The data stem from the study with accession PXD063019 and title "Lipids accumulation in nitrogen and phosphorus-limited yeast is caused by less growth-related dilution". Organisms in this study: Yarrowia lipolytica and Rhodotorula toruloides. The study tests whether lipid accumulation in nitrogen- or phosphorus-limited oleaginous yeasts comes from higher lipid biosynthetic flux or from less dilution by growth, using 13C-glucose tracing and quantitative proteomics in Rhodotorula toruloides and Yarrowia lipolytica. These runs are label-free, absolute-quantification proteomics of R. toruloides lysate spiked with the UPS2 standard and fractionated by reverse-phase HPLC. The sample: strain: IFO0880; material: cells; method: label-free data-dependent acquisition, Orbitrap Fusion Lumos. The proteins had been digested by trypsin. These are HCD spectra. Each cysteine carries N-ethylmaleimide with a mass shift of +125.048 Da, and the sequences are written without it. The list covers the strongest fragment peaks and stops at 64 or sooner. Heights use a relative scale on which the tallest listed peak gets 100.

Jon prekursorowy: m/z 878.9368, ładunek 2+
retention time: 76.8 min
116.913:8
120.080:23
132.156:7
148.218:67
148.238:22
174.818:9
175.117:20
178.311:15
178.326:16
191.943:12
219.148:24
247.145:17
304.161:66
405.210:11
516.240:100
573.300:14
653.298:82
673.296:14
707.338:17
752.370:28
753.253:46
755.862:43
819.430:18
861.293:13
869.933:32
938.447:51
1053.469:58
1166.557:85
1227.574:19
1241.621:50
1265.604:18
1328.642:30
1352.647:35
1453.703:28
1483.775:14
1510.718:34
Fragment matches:
175.117 → y1+ +R
516.240 → y4+ +PDE
653.298 → y5+ +H
752.370 → y6+ +V
938.447 → y7+ +W
1053.469 → y8+ +D
1166.557 → y9+ +L
1265.604 → y10+ +V
1352.647 → y11+ +S
1510.718 → y13+ +GT
755.862 → y13++
247.145 → b2+ +FV
304.161 → b3+ +G
405.210 → b4+ +T
819.430 → b8+
1241.621 → b11+ +WVH
1453.703 → b13+ +PD
573.300 → b6-H2O+
219.148 → a2+
869.933 → parent-H2O++
120.080 → imm F
Proposed peptide: FVGTSVLDWVHPDER (near certain)
Formula: C80H117N21O24 | Error: +0.6 ppm | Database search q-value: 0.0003 | Residues whose order the peaks leave open: F1-V2, P12-D13